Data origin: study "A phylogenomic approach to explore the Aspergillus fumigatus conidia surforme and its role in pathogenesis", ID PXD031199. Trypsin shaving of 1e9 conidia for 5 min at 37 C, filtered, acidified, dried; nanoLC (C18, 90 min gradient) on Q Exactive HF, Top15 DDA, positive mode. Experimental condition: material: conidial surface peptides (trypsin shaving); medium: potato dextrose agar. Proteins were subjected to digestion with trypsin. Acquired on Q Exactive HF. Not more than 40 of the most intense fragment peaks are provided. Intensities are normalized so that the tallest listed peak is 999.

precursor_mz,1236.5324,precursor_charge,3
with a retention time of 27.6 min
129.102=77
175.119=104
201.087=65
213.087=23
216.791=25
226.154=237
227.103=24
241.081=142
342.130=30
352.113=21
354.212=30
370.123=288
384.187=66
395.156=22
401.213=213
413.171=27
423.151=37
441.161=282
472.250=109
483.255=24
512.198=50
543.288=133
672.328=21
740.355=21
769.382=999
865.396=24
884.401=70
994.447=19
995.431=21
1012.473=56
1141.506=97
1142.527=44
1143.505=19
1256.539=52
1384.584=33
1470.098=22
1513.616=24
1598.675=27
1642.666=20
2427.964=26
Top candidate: [Gln->pyro-Glu]-QEEAAPKQEQEREQGSEQEEQDEQDPEAAPER
Confidence: 0.99
Alternative assignments: -
Modifications: cyclisation to pyroglutamate on the N-terminus; Backbone bonds with an ion: 19 of 31; Observed mass: 3706.575 Da
Annotation: y1 = 175.119, int. EA = 201.087, a2 = 213.087, int. PK = 226.154, int. PE = 227.103, b2 = 241.081, a3 = 342.130, b3-H2O = 352.113, int. PKQ = 354.212, b3 = 370.123, y3-NH3 = 384.187, y3 = 401.213, b4-H2O = 423.151, b4 = 441.161, y4 = 472.250, int. PKQE = 483.255, b5 = 512.198, y5 = 543.288, y6 = 672.328, int. PKQEQE = 740.355, y7 = 769.382, b8 = 865.396, y8 = 884.401, b9 = 994.447, y9-NH3 = 995.431, y9 = 1012.473, y10 = 1141.506, y11 = 1256.539, y12 = 1384.584, b25++ = 1470.098, y13 = 1513.616, y27++ = 1598.675, y14 = 1642.666